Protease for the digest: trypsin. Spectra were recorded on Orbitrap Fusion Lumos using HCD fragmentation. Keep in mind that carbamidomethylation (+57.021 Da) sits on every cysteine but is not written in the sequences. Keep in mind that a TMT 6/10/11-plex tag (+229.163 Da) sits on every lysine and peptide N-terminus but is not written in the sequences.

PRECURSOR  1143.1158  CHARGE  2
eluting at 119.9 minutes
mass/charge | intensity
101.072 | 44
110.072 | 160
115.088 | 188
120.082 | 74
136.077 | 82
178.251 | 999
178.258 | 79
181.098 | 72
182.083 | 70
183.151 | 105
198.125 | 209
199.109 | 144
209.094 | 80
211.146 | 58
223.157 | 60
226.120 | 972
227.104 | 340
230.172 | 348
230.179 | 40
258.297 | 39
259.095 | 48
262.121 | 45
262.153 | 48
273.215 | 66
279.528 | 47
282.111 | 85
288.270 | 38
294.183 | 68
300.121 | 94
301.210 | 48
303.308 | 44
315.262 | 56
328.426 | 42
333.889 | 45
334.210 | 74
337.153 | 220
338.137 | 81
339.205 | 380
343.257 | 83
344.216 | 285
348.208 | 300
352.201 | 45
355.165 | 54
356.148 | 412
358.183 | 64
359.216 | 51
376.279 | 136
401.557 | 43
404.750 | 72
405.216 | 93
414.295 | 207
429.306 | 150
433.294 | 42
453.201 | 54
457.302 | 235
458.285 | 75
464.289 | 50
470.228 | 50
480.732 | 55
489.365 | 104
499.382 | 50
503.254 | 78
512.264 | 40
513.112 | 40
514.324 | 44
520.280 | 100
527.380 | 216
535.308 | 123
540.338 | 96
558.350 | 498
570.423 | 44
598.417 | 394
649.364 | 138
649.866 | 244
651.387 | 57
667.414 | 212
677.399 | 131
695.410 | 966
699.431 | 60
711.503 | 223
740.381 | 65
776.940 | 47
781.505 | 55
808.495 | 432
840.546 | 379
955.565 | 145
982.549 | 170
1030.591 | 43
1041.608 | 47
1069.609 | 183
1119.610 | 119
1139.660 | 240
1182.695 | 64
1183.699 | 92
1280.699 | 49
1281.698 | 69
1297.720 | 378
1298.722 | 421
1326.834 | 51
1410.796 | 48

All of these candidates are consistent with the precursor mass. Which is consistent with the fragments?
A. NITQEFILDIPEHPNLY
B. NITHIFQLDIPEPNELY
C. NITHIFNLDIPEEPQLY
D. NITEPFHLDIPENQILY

Result: C, NITHIFNLDIPEEPQLY.

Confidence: high
Ion assignments:
ion	m/z
y1+	182.083
y4+	520.280
b1+	344.216
b2+	457.302
b3+	558.350
b4+	695.410
b5+	808.495
b6+	955.565
b7+	1069.609
b8+	1182.695
b9+	1297.720
b9++	649.364
b10+	1410.796
y3-H2O+	405.216
y4-NH3+	503.254
b3-H2O+	540.338
b4-H2O+	677.399
b9-NH3+	1280.699
a2+	429.306
a4+	667.414
a7+	1041.608
internal-EPQ-H2O	337.153
internal-PEE-H2O	338.137
internal-PQL	339.205
internal-ITH	352.201
internal-EPQ	355.165
internal-PEE	356.148
internal-PEEP	453.201
internal-HIFN	512.264
immonium Q	101.072
immonium H	110.072
immonium F	120.082
immonium Y	136.077
whole tag	230.172
b8+ iso1	1183.699
b9-NH3+ iso1	1281.698
b9+ iso1	1298.722